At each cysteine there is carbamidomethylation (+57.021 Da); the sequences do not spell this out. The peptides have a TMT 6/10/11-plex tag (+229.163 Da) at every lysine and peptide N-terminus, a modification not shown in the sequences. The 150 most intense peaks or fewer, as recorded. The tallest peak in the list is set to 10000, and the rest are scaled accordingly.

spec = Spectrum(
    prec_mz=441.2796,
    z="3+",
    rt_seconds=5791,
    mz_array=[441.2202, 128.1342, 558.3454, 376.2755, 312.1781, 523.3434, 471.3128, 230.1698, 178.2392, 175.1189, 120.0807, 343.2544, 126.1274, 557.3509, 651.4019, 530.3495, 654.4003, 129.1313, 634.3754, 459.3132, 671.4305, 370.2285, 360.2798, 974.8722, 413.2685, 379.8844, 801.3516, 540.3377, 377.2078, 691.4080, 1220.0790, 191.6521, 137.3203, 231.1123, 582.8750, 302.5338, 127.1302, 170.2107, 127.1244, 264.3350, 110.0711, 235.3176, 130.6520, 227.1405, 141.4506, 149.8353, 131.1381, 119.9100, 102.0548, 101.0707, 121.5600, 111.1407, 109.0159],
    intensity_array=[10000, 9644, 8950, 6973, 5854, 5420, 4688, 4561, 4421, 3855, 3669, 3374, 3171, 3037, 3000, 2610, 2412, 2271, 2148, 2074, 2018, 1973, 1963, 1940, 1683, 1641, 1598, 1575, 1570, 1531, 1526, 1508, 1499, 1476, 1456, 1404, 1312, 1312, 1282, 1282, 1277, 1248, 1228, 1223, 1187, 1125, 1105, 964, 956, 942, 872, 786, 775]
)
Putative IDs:
* LQSIQFK: 0.99
Monoisotopic mass: 1320.8171 Da; Cleavages seen: 6 of 6; Protein: short-chain acyl-CoA dehydrogenase (ACADS, A0ABI7YVI9); Residues: 335-341; Taxon: Felis catus; Neutral mass: 1320.817 Da; Residues whose order the peaks leave open: none
Peak annotations: 101.0707 is imm. Q; 120.0807 is imm. F; 126.1274 is reporter ion; 127.1244 is reporter ion; 127.1302 is reporter ion; 128.1342 is reporter ion; 129.1313 is reporter ion; 131.1381 is reporter ion; 230.1698 is whole tag; 343.2544 is b1; 376.2755 is y1; 471.3128 is b2; 523.3434 is y2; 530.3495 is a3; 540.3377 is b3-H2O; 558.3454 is b3; 634.3754 is y3-NH3; 651.4019 is y3; 654.4003 is b4-NH3; 671.4305 is b4

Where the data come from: Organism(s): Felis catus. The sample: material: kidney medulla. Enzyme: trypsin. Mass spectrometer: Orbitrap Fusion Lumos.